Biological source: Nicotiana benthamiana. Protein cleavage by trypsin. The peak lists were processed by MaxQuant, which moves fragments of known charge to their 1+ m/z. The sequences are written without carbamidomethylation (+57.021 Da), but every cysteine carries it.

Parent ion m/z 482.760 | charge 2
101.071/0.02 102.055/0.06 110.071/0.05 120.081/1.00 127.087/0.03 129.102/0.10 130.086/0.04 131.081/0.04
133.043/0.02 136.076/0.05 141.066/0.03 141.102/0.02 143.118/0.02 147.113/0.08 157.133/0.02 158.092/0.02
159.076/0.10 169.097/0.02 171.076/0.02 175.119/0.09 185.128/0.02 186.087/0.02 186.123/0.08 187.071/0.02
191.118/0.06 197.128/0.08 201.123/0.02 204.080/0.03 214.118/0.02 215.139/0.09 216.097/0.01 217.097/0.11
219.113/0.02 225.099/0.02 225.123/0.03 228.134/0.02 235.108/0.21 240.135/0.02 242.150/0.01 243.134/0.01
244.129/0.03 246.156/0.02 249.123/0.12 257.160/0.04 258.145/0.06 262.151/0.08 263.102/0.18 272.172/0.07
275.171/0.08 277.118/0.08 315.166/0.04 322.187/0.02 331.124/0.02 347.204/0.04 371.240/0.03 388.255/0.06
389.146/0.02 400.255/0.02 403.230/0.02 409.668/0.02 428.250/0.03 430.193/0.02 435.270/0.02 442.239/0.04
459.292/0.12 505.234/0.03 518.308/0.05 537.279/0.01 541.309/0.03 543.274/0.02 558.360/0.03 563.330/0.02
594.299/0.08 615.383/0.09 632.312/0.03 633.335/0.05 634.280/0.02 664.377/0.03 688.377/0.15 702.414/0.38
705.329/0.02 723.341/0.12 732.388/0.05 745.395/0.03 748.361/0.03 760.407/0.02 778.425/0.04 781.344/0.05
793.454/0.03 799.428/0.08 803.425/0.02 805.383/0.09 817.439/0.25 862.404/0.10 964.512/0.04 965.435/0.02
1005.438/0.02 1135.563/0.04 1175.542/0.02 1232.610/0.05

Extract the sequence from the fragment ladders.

Charge 2+ and m/z 482.760 put the neutral mass of the precursor at 963.505 Da.

y series, reading in from the C-terminus, initial value water plus a proton (19.018):
y1 147.113: +128.095 = K
y2 275.171: +128.058 = Q
y3 388.255: +113.084 = L/I
y4 459.292: +71.037 = A
y5 558.360: +99.068 = V
y6 615.383: +57.023 = G
y7 702.414: +87.031 = S
y8 817.439: +115.025 = D
Going from the last y ion to the whole peptide (MH+): 147.07 = F

The match is FDSGVALQK (calculated mass 963.503 Da). Telling L from I takes more than these masses.

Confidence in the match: high, 99%
Labelled peaks: 120.081 = Imm-F, 702.414 = y7, 817.439 = y8, 235.108 = a2, 263.102 = b2, 459.292 = y4, 129.102 = y1-18, 615.383 = y6, 275.171 = y2, 147.113 = y1, 799.428 = y8-18, 258.145 = y2-17, 388.255 = y3, 964.512 = parent, 130.086 = y1-17, 315.166 = internal SGVA, 257.160 = y2-18, 558.360 = y5, 244.129 = internal SGV, 101.071 = Imm-Q, 389.146 = b4-18, 185.128 = internal AL, 228.134 = internal GVA, 157.133 = internal AL-28, 242.150 = internal LQ